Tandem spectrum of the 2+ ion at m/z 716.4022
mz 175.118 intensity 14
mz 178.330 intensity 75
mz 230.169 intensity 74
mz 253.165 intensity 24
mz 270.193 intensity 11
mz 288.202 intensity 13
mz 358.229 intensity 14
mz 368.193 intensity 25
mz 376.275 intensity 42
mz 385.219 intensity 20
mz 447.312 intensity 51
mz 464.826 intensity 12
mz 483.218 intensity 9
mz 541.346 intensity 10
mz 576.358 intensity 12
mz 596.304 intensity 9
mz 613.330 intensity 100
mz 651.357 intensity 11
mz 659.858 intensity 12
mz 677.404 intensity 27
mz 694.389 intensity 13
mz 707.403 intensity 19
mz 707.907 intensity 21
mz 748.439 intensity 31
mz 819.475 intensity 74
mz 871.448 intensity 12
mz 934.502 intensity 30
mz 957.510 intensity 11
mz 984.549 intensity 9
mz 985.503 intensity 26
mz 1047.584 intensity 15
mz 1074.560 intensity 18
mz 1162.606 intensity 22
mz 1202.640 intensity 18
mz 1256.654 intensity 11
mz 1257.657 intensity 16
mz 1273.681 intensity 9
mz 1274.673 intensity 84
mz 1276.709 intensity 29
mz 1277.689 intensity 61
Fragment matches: y1 (376.275); y2 (447.312); y3 (576.358); y4 (677.404); y5 (748.439); y6 (819.475); y7 (934.502); y8 (1047.584); y9 (1162.606); y10(2+) (659.858); b2 (270.193); b3 (385.219); b5 (613.330); b9 (985.503); b2-17 (253.165); b3-17 (368.193); b5-17 (596.304); parent-18(2+) (707.403); tag ion (230.169); parent-18(2+) iso1 (707.907)
First choice: IRDIDAATEAK(tmt) - near certain
Mods: a TMT 6/10/11-plex tag on K11; Chemical formula: C58[13C]4H107N16[15N]O21; Calculated mass: 1430.7932 Da; Precursor error: -2.3 ppm; Bond coverage: 10 of 10; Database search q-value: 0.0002; Protein match: Oxysterol-binding protein-related protein 9 (OSBPL9, Q96SU4); Location: 678-688; Organism: Homo sapiens

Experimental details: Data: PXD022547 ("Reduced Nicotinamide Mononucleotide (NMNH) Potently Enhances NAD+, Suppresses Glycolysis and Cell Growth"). Sampled organism(s): Homo sapiens. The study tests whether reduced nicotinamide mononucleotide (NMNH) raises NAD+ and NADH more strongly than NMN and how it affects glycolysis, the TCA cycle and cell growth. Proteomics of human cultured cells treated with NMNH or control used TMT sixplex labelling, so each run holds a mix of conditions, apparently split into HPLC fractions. Conditions of this sample: material: cultured cells. Digest: trypsin. Fragment spectra were generated by HCD and measured on Orbitrap Fusion Lumos.